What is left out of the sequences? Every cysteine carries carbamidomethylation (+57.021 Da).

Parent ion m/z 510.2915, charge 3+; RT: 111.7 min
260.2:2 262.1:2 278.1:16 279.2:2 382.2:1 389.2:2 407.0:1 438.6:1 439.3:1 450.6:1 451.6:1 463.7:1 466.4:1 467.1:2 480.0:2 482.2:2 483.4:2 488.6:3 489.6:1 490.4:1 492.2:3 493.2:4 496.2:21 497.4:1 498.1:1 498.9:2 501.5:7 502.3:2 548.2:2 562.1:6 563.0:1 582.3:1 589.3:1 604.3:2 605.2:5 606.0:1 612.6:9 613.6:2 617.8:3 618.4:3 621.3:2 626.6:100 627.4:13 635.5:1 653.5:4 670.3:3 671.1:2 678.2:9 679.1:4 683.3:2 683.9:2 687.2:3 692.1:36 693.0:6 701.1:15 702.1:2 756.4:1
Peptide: (carb)-IGRIVALAREEMK (85%)
Calculated mass: 1527.8555 Da
Precursor error: -1.9 ppm
Bonds covered: 4 of 12
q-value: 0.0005
From protein: Methionine aminopeptidase 2 (mapB, O34484)
Location: 15-27
Residues the ladder does not order: G2-A6, L7-E10, M12-K13
Ions assigned: y2 = 278.1; y12++ = 687.2; b6 = 653.5; b10++ = 562.1; b11++ = 626.6; y12-H2O++ or y12-NH3++ = 678.2; b12++ or y5 = 692.1

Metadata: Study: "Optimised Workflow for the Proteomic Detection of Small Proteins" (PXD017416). The sample material stems from Bacillus subtilis subsp. subtilis str. 168. Enzyme used for proteolysis: trypsin. Fragmentation: CID. Low-resolution MS/MS; allow 0.5 m/z on fragment masses.